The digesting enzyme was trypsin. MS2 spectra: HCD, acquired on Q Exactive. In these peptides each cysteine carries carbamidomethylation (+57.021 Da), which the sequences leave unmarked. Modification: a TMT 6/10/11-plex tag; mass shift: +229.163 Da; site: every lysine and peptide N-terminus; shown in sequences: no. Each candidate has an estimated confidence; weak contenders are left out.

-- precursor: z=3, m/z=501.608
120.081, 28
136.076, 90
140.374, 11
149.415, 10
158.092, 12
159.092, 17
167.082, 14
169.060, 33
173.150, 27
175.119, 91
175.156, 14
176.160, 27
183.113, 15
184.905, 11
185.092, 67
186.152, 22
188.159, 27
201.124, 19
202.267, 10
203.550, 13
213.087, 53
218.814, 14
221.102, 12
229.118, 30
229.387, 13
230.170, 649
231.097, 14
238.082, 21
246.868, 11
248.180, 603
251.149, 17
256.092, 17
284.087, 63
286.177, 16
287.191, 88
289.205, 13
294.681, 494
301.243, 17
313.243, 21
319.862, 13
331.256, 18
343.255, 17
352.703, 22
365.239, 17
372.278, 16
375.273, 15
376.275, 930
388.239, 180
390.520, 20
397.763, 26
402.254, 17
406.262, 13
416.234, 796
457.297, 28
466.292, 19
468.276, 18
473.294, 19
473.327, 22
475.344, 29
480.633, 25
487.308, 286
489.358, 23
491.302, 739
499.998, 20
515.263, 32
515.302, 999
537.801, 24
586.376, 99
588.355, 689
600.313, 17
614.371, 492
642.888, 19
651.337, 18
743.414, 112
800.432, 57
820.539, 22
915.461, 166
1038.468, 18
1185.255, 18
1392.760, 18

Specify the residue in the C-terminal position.
That is lysine (K).

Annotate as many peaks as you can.
| m/z | ion |
|---|---|
| 376.275 | y1 |
| 491.302 | y2 |
| 588.355 | y3 |
| 294.681 | y3^2+ |
| 287.191 | b1 |
| 416.234 | b2 |
| 515.302 | b3 |
| 614.371 | b4 |
| 743.414 | b5 |
| 800.432 | b6 |
| 915.461 | b7 |
| 473.294 | y2-18 |
| 388.239 | a2 |
| 487.308 | a3 |
| 586.376 | a4 |
| 185.092 | internal DP-28 |
| 201.124 | internal EV-28 |
| 213.087 | internal DP |
| 229.118 | internal EV |
| 230.170 | whole tag |

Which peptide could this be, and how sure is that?
GEVVEGDPDK [0.99]

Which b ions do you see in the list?
b1, b2, b3, b4, b5, b6 and b7.

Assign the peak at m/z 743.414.
That peak, m/z 743.414, is b5: the first 5 residues (GEVVE), charge 1+.

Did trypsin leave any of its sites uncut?
Count: 0.